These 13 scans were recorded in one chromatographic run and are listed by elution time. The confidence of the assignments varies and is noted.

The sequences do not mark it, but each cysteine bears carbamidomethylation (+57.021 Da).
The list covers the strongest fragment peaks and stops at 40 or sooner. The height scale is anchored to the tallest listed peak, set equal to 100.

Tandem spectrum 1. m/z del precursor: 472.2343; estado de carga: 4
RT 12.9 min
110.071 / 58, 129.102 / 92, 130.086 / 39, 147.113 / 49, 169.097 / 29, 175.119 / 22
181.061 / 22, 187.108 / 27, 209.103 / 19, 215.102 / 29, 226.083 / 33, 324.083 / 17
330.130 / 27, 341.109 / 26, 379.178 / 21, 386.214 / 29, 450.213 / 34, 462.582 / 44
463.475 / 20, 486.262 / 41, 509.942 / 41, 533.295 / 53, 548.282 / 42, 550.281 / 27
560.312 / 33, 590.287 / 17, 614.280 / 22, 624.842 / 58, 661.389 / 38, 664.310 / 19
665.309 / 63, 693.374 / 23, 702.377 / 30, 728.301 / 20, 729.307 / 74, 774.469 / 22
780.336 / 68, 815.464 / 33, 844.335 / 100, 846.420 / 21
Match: ENDAAHHEAHLKGESIK (secure, 99%)
Assigned peaks:
* 129.102 = y1-18
* 624.842 = y11(2+)
* 110.071 = immonium H
* 533.295 = y5
* 147.113 = y1
* 462.582 = y12(3+)
* 548.282 = y15(3+)
* 509.942 = y14(3+)
* 486.262 = y13(3+)
* 130.086 = y1-17
* 661.389 = y6
* 226.083 = b2-18
* 341.109 = b3-18
* 693.374 = y12(2+)
* 774.469 = y7
Probably co-isolated: VDDYAGM(ox)R/2 at m/z 471.70, with y1 175.119, b2 215.102, b3 330.130, y3 379.178, y4 450.213, y6 728.301

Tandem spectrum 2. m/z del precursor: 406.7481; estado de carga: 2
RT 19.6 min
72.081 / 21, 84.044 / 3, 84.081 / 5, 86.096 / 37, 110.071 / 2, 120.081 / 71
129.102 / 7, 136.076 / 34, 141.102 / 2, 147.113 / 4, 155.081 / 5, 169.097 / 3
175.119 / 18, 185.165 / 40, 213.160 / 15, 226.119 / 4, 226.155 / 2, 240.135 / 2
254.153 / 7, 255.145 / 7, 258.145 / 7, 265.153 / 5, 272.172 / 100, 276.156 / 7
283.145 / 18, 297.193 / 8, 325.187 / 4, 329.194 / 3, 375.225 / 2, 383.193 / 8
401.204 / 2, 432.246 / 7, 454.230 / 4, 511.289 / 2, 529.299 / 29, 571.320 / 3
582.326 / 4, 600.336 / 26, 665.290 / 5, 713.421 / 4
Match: VIAPGVEK (secure, 99%)
Assigned peaks:
* 185.165 = a2
* 86.096 = immonium L/I
* 529.299 = y5
* 600.336 = y6
* 72.081 = immonium V
* 213.160 = b2
* 383.193 = PGVE internal
* 254.153 = PGV internal
* 276.156 = y2
* 432.246 = y4
* 258.145 = y2-18
* 129.102 = y1-18
* 265.153 = y5(2+)
* 84.081 = immonium K-17
* 582.326 = y6-18
* 713.421 = y7
* 325.187 = APGV internal
* 147.113 = y1
* 226.119 = APG internal
* 84.044 = immonium E-18
* 375.225 = y3
* 511.289 = y5-18

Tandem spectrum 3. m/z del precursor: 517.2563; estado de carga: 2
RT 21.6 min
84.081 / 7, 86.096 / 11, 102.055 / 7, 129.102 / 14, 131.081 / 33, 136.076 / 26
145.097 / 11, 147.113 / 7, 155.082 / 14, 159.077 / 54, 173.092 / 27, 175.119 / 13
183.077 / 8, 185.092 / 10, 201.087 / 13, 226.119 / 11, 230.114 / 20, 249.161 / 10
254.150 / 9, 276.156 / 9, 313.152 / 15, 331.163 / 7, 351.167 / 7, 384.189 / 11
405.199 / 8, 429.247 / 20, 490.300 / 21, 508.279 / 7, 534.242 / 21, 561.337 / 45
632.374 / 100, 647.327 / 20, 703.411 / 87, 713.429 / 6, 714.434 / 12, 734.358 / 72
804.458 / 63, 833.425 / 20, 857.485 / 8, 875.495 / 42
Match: EAVSLEEEK (secure, 99%)
Assigned peaks:
* 734.358 = y6
* 173.092 = a2
* 534.242 = y4
* 833.425 = y7
* 647.327 = y5
* 129.102 = y1-18
* 201.087 = b2
* 86.096 = immonium L/I
* 276.156 = y2
* 183.077 = b2-18
* 405.199 = y3
* 84.081 = immonium K-17
* 102.055 = a1
* 147.113 = y1

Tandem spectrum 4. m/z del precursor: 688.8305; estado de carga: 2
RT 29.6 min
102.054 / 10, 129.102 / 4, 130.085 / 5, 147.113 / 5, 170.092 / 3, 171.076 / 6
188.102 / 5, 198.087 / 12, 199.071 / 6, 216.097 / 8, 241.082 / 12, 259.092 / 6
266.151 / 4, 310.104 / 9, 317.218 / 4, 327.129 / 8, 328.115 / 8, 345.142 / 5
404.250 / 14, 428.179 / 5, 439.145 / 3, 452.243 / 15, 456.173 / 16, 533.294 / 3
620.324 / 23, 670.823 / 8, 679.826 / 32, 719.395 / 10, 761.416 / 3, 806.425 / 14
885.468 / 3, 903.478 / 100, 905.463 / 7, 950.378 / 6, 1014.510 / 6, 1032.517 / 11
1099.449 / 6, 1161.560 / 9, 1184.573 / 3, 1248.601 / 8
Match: QSEEPSVSESGLK (secure, 99%)
Assigned peaks:
* 903.478 = y9
* 679.826 = prec-18(2+)
* 620.324 = y6
* 456.173 = b4-18
* 452.243 = y9(2+)
* 806.425 = y8
* 404.250 = y4
* 241.082 = EE-18 internal
* 198.087 = b2-18
* 1032.517 = y10
* 719.395 = y7
* 102.054 = immonium E
* 1161.560 = y11
* 327.129 = b3-18
* 216.097 = b2
* 1248.601 = y12
* 328.115 = b3-17
* 1014.510 = y10-18
* 259.092 = EE internal
* 199.071 = b2-17
* 1099.449 = b11-18
* 147.113 = y1
* 345.142 = b3
* 130.085 = y1-17
* 188.102 = a2
* 129.102 = y1-18
* 317.218 = y3
* 533.294 = y5
* 885.468 = y9-18

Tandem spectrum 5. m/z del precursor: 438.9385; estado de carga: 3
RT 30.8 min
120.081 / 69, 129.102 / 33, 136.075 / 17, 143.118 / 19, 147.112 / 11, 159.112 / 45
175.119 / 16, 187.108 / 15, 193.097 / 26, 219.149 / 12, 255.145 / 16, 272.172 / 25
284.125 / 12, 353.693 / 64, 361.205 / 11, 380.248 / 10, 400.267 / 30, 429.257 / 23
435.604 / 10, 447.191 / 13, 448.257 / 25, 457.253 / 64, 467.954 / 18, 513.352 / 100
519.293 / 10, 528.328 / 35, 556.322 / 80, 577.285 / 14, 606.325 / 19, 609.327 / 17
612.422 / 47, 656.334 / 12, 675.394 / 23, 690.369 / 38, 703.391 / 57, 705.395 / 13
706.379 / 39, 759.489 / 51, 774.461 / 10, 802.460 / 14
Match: RAASAVFVLKPR (secure, 99%)
Assigned peaks:
* 513.352 = y4
* 556.322 = b6
* 120.081 = immonium F
* 457.253 = b5
* 703.391 = b7
* 759.489 = y6
* 612.422 = y5
* 528.328 = a6
* 400.267 = y3
* 272.172 = y2
* 429.257 = a5
* 675.394 = a7
* 255.145 = y2-17
* 175.119 = y1
* 802.460 = b8
* 380.248 = y6(2+)
* 774.461 = a8

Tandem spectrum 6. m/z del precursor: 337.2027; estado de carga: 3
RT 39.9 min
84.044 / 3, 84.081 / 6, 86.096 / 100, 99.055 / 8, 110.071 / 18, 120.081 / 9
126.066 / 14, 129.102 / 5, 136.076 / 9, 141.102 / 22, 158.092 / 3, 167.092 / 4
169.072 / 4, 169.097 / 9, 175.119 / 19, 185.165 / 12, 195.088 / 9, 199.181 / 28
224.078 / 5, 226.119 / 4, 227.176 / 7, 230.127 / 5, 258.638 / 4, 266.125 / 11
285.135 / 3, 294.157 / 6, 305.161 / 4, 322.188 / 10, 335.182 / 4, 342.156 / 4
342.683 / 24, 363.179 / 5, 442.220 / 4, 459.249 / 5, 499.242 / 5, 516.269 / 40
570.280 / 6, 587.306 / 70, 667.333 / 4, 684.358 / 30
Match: LLVPAGHFR (secure, 99%)
Assigned peaks:
* 86.096 = immonium L/I
* 587.306 = y5
* 516.269 = y4
* 684.358 = y6
* 199.181 = a2
* 342.683 = y6(2+)
* 141.102 = PA-28 internal
* 175.119 = y1
* 110.071 = immonium H
* 266.125 = AGH internal
* 322.188 = y2
* 169.097 = PA internal
* 195.088 = GH internal
* 120.081 = immonium F
* 227.176 = b2
* 294.157 = y5(2+)
* 570.280 = y5-17
* 459.249 = y3
* 230.127 = y3(2+)
* 499.242 = y4-17
* 363.179 = PAGH internal
* 226.119 = PAG internal
* 167.092 = GH-28 internal
* 258.638 = y4(2+)
* 667.333 = y6-17
* 305.161 = y2-17
* 442.220 = y3-17
* 342.156 = GHF internal
* 158.092 = y1-17
* 285.135 = HF internal

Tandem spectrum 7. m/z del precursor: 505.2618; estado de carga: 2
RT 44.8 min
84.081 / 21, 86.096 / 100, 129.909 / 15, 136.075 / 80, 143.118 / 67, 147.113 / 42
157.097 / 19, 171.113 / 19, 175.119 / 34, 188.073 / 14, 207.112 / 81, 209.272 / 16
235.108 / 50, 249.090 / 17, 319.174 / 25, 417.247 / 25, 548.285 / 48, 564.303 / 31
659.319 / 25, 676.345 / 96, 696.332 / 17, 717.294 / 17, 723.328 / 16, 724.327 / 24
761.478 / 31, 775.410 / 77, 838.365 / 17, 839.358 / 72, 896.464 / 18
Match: AYVQMLER (secure, 99%)
Assigned peaks:
* 86.096 = immonium L/I
* 676.345 = y5
* 207.112 = a2
* 136.075 = immonium Y
* 775.410 = y6
* 235.108 = b2
* 548.285 = y4
* 175.119 = y1
* 417.247 = y3
* 659.319 = y5-17

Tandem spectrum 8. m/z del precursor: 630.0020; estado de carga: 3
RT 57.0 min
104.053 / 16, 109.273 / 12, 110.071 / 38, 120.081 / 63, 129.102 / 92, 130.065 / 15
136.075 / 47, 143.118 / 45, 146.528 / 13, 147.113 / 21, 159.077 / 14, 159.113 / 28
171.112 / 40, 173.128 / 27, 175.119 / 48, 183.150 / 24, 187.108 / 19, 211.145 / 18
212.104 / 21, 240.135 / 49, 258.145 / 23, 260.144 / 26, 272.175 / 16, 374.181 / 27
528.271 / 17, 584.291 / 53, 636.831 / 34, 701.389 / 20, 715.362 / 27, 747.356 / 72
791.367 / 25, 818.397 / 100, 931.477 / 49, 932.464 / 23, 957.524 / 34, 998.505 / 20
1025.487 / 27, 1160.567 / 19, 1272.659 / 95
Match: VASVMKPLMIAYGHQSR (secure, 99%)
Assigned peaks:
* 818.397 = y7
* 1272.659 = y11
* 747.356 = y6
* 584.291 = y5
* 931.477 = y8
* 240.135 = b3-18
* 175.119 = y1
* 136.075 = immonium Y
* 143.118 = a2
* 171.112 = b2
* 110.071 = immonium H
* 957.524 = b9
* 636.831 = y11(2+)
* 159.113 = SV-28 internal
* 374.181 = y6(2+)
* 260.144 = MK internal
* 183.150 = PL-28 internal
* 258.145 = b3
* 187.108 = SV internal
* 211.145 = PL internal
* 104.053 = immonium M
* 159.077 = AS internal

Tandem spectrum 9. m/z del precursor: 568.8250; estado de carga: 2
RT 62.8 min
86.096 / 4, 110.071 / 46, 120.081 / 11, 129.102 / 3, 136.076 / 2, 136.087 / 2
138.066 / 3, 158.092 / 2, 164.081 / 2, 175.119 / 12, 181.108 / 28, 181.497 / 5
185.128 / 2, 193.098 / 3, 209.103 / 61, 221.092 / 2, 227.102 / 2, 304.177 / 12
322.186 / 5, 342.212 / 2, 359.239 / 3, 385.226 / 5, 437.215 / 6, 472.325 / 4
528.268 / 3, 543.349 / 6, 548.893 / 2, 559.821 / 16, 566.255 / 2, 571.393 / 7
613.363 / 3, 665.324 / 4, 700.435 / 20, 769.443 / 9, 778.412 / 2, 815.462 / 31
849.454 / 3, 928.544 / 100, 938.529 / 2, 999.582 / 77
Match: HALDEVLALR (secure, 99%)
Assigned peaks:
* 928.544 = y8
* 999.582 = y9
* 209.103 = b2
* 110.071 = immonium H
* 815.462 = y7
* 181.108 = a2
* 700.435 = y6
* 559.821 = prec-18(2+)
* 304.177 = b3-18
* 175.119 = y1
* 571.393 = y5
* 437.215 = b4
* 322.186 = b3
* 472.325 = y4
* 665.324 = b6
* 86.096 = immonium L/I
* 849.454 = b8
* 359.239 = y3
* 158.092 = y1-17
* 566.255 = b5
* 778.412 = b7
* 342.212 = y3-17
* 185.128 = AL internal

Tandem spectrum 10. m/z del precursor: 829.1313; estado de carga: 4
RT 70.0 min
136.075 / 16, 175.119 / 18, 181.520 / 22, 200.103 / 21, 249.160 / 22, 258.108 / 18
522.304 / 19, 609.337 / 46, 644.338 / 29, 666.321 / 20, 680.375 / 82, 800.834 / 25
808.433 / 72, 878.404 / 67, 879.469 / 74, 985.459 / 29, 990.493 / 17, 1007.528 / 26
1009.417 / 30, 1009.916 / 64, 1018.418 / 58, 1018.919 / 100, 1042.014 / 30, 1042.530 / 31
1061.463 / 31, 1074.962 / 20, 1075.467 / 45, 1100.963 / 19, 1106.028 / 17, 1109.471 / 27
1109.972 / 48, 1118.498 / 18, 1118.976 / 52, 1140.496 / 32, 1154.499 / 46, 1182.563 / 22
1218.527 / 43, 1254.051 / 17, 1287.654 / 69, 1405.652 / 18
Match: EAGGETDEGRRDPDDSSFGGLSAQAQASSFIR (probable, 90%)
Assigned peaks:
* 1018.919 = b20(2+) isotope
* 680.375 = y6
* 879.469 = y8
* 808.433 = y7
* 1009.916 = b20-18(2+) isotope
* 1018.418 = b20(2+)
* 1109.972 = b22-18(2+) isotope
* 609.337 = y5
* 1075.467 = b21(2+) isotope
* 1140.496 = b11-18
* 1009.417 = b20-18(2+)
* 1109.471 = b22-18(2+)
* 1007.528 = y9
* 800.834 = b15(2+)
* 200.103 = AQ internal
* 1074.962 = b21(2+)
* 522.304 = y4
* 175.119 = y1
* 258.108 = b3
* 990.493 = y9-17

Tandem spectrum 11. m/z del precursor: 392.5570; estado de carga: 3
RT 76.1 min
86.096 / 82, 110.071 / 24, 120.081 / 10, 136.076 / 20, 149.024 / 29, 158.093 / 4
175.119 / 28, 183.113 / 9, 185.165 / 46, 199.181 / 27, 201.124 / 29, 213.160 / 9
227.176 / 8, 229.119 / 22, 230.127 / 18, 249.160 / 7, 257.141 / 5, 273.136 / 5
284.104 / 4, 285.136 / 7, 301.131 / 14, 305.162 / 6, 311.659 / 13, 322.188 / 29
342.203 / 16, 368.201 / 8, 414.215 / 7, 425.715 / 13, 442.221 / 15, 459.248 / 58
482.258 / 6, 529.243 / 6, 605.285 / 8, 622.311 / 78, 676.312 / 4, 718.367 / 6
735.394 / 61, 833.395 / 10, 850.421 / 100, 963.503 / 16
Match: VLLDLYHFR (secure, 99%)
Assigned peaks:
* 850.421 = y6
* 86.096 = immonium L/I
* 622.311 = y4
* 735.394 = y5
* 459.248 = y3
* 185.165 = a2
* 322.188 = y2
* 201.124 = LD-28 internal
* 175.119 = y1
* 199.181 = LL-28 internal
* 110.071 = immonium H
* 229.119 = LD internal
* 136.076 = immonium Y
* 230.127 = y3(2+)
* 342.203 = LLD internal
* 963.503 = y7
* 442.221 = y3-17
* 301.131 = YH internal
* 425.715 = y6(2+)
* 311.659 = y4(2+)
* 120.081 = immonium F
* 833.395 = y6-17
* 213.160 = b2
* 368.201 = y5(2+)
* 605.285 = y4-17
* 227.176 = LL internal
* 414.215 = LYH internal
* 285.136 = HF internal
* 529.243 = DLYH internal
* 305.162 = y2-17
* 482.258 = y7(2+)
* 718.367 = y5-17
* 273.136 = YH-28 internal
* 257.141 = HF-28 internal
* 158.093 = y1-17

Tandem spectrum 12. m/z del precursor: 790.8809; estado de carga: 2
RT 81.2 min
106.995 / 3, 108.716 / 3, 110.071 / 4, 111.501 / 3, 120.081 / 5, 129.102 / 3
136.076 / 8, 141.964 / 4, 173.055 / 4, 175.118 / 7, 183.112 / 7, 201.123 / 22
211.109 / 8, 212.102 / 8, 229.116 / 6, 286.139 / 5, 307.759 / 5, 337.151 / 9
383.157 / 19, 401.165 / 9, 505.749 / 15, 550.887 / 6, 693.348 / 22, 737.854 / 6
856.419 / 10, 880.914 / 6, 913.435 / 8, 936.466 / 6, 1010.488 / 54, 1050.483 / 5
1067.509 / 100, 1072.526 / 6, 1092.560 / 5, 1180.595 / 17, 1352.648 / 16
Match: EVGDIGPGYGFQWR (secure, 99%)
Assigned peaks:
* 1067.509 = y9
* 1010.488 = y8
* 201.123 = a2
* 693.348 = y5
* 383.157 = b4-18
* 1180.595 = y10
* 1352.648 = y12
* 505.749 = y8(2+)
* 856.419 = y6
* 401.165 = b4
* 136.076 = immonium Y
* 913.435 = y7
* 211.109 = b2-18
* 212.102 = GPG internal
* 175.118 = y1
* 229.116 = b2
* 1050.483 = y9-17
* 286.139 = b3
* 120.081 = immonium F
* 173.055 = GD internal

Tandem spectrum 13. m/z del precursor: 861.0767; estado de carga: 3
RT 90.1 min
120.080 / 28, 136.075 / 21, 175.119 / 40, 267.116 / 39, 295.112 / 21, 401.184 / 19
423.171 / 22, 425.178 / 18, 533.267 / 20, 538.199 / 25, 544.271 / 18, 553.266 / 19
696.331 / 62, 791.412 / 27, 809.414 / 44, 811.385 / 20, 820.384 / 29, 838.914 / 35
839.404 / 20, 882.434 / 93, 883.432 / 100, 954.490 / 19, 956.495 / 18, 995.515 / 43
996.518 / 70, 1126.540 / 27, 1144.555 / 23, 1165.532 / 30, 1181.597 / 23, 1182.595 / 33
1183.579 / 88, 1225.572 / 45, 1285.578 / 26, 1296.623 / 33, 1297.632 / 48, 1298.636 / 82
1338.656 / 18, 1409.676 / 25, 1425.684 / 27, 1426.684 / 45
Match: VPEWTPVTGSCALGDGYTDIDVTK (uncertain, 60%)
Assigned peaks:
* 1297.632 = y12 isotope
* 809.414 = b7
* 1296.623 = y12
* 1165.532 = y11-18
* 791.412 = y7
* 1126.540 = y10
* 1285.578 = b12
* 136.075 = immonium Y
* 954.490 = y8
Probably co-isolated: M(ox)FQDWLSVYATADR/2 at m/z 859.89, with y1 175.119, b2 295.112, y5 533.267, y6 696.331, y9 995.515, y10 1181.597

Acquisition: The sample comes from Toxoplasma gondii ME49. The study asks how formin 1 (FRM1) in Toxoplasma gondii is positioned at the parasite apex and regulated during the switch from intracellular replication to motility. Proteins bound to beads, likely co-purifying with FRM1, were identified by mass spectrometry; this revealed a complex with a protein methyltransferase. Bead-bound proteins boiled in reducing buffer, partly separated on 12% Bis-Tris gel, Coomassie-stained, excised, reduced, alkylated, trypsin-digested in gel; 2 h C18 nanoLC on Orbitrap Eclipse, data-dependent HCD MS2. Sample conditions: strain: ME49; extract: in-gel tryptic digest. enzyme=trypsin. The peptides were measured on Orbitrap Eclipse.